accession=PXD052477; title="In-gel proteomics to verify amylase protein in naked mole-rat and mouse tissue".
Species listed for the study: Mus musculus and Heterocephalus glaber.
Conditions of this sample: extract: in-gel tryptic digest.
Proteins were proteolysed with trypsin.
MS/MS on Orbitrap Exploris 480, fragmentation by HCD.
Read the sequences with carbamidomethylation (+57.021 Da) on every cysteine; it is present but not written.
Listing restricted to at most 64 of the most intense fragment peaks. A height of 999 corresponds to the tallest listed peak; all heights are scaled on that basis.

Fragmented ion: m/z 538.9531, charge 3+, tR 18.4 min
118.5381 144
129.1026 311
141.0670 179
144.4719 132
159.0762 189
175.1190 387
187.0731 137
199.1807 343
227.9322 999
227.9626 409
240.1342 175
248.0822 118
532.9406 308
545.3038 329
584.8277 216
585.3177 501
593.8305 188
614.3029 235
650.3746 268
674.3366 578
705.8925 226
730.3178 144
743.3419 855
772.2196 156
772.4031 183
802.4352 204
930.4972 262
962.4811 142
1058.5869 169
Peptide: ADELQKQKEELQR
Assignment confidence: confident, 99%
Mods: none
Calculated monoisotopic mass: 1613.8373 Da
Error: +0.1 ppm
Bond coverage: 10 of 12
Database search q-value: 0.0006
Organism: Heterocephalus glaber
Measured neutral mass: 1613.837 Da
Matched peaks:
y1 +R	175.1190
y4 +ELQ	545.3038
y5 +E	674.3366
y6 +K	802.4352
y7 +Q	930.4972
y8 +K	1058.5869
y9++ +Q	593.8305
y10++ +L	650.3746
y12++ +DE	772.4031
b2 +AD	187.0731
y9-H2O++	584.8277
y9-NH3++	585.3177
y11-H2O++	705.8925
a2	159.0762
precursor-H2O+++	532.9406